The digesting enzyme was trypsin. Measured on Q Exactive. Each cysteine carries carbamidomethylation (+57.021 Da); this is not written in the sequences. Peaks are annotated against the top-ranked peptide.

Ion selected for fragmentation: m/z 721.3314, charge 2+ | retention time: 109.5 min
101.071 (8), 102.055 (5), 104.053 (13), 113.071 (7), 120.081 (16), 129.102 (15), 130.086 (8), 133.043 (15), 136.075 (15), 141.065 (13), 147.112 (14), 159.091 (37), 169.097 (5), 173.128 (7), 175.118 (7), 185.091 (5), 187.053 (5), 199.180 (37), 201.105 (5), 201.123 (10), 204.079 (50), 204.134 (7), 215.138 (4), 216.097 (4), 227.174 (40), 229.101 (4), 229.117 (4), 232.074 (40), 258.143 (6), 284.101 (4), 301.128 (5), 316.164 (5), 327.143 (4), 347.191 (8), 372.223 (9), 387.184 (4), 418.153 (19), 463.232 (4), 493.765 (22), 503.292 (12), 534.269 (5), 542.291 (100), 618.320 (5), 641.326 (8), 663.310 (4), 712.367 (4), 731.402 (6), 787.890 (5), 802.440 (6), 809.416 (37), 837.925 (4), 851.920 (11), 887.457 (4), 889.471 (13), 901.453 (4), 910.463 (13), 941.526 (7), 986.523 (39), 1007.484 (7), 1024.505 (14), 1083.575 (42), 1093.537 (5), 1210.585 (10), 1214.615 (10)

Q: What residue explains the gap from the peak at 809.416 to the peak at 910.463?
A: The distance between the peaks is 101.047, which fits the residue mass of threonine (T), 101.048.

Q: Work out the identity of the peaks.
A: 147.112 y1+ +K; 347.191 y3+ +AE; 641.326 y5+ +FF; 712.367 y6+ +A; 809.416 y7+ +P; 910.463 y8+ +T; 1024.505 y9+ +N; 1210.585 y10+ +W; 232.074 b2+ +CA; 418.153 b3+ +W; 129.102 y1-H2O+; 130.086 y1-NH3+; 258.143 y2-H2O+; 1007.484 y9-NH3+; 133.043 a1+; 204.079 a2+; 316.164 PAF internal; 463.232 PAFF internal; 534.269 PAFFA internal; 663.310 PAFFAE internal; 102.055 E immonium; 120.081 F immonium; 159.091 W immonium

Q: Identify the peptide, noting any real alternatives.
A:
1. CAWNTPAFFAEK 99%
Probably co-isolated: IIMPPSALDQLSR/2 at m/z 720.90, with 175.118 y1+; 227.174 b2+; 503.292 y4+; 618.320 y5+; 731.402 y6+; 802.440 y7+; 889.471 y8+; 986.523 y9+; 1083.575 y10+; 1214.615 y11+